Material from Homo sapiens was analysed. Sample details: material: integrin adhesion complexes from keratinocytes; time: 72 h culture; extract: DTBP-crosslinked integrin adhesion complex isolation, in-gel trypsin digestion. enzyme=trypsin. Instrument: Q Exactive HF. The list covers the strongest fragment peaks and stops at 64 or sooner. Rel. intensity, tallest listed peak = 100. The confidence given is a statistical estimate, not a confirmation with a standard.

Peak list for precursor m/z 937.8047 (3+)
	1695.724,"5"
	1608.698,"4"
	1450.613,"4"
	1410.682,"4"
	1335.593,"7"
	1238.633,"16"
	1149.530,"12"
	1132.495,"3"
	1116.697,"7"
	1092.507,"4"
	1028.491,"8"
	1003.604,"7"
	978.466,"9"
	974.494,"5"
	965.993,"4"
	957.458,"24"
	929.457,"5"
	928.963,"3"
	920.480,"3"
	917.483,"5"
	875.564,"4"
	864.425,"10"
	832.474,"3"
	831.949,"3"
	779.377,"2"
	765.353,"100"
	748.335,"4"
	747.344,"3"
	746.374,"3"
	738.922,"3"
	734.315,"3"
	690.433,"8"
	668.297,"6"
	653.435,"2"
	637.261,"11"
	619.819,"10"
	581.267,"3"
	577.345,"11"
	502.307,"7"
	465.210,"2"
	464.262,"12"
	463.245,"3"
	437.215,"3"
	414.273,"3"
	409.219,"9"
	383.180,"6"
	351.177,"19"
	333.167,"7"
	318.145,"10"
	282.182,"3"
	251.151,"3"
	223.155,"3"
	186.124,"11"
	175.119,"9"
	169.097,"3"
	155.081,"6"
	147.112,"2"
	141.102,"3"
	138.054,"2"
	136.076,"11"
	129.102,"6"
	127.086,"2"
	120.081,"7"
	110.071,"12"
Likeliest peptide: NVHILLK(+57.02)QISGTDGEGNNVPSGDFSR
P(correct): 75%
Could also be: other (25%)
Precursor neutral mass: 2810.392 Da
Fragment assignments: 765.353 [y7]; 351.177 [b3]; 464.262 [b4]; 1149.530 [y11]; 110.071 [Imm-H]; 186.124 [a2]; 577.345 [b5]; 864.425 [y8]; 409.219 [y3]; 175.119 [y1]; 978.466 [y9]; 690.433 [b6]; 333.167 [b3-H2O]; 502.307 [b8++]; 1335.593 [y13]; 120.081 [Imm-F]; 1003.604 [b8]; 1116.697 [b9]; 383.180 [y7++]; 668.297 [y6]; 1695.724 [y17]; 917.483 [b17++]; 974.494 [b18++]; 1450.613 [y14]; 965.993 [b18-NH3++]; 1608.698 [y16]; 748.335 [y7-NH3]; 1092.507 [y10]; 747.344 [y7-H2O]; 581.267 [y5]; 251.151 [int. HI]; 831.949 [b15++]; 223.155 [int. HI-CO]; 1132.495 [y11-NH3]